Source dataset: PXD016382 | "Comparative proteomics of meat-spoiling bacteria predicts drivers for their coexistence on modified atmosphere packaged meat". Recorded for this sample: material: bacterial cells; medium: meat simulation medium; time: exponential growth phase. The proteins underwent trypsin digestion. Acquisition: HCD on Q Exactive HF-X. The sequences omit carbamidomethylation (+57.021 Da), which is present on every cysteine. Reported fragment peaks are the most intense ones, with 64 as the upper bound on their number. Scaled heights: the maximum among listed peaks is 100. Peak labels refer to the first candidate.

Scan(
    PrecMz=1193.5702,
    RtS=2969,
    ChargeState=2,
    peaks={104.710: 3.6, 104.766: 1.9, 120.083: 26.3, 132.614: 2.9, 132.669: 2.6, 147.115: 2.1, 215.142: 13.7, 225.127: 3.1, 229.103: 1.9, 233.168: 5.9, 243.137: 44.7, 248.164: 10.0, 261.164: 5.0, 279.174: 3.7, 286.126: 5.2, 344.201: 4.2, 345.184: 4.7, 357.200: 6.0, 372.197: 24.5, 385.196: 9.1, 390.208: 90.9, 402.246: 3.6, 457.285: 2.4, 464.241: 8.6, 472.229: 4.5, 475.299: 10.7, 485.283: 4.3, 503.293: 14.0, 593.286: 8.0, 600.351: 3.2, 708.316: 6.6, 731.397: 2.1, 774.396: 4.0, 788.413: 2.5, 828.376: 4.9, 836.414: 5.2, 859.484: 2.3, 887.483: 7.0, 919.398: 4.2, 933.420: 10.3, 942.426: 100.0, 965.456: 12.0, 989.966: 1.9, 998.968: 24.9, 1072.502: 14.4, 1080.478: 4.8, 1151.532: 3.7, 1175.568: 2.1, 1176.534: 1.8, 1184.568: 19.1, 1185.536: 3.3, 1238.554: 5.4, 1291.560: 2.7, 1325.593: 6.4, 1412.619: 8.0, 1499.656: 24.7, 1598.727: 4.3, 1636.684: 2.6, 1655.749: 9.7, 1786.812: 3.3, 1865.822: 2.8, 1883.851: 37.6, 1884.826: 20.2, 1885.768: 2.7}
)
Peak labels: 147.115 -> y1 | 248.164 -> y2 | 464.241 -> y4 | 593.286 -> y5 | 708.316 -> y6 | 836.414 -> y7 | 965.456 -> y8 | 1080.478 -> y9 | 1151.532 -> y10 | 1238.554 -> y11 | 1325.593 -> y12 | 1412.619 -> y13 | 1883.851 -> y18 | 942.426 -> y18²⁺ | 998.968 -> y19²⁺ | 1072.502 -> y20²⁺ | 243.137 -> b2 | 390.208 -> b3 | 503.293 -> b4 | 600.351 -> b5 | 1865.822 -> y18-H2O | 933.420 -> y18-H2O²⁺ | 989.966 -> y19-H2O²⁺ | 225.127 -> b2-H2O | 372.197 -> b3-H2O | 485.283 -> b4-H2O | 215.142 -> a2 | 475.299 -> a4 | 1184.568 -> parent-H2O²⁺ | 233.168 -> int IF-CO | 261.164 -> int IF | 345.184 -> int VASS | 472.229 -> int PM[Oxidation]GVA | 120.083 -> immonium F
Potential peptides:
#1 EIFLPM[Oxidation]GVASSSADEKDESETK (secure)
Modifications: oxidation on M6; Formula: C100H160N24O41S; Error: +15.3 ppm; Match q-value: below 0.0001; Source protein: ATP synthase subunit alpha (atpA, A0A2R7ZYM2); Protein's organism: Carnobacterium divergens; Measured neutral mass: 2385.126 Da; Stretches of unproven order: E1-I2, M6-A9, S19-E20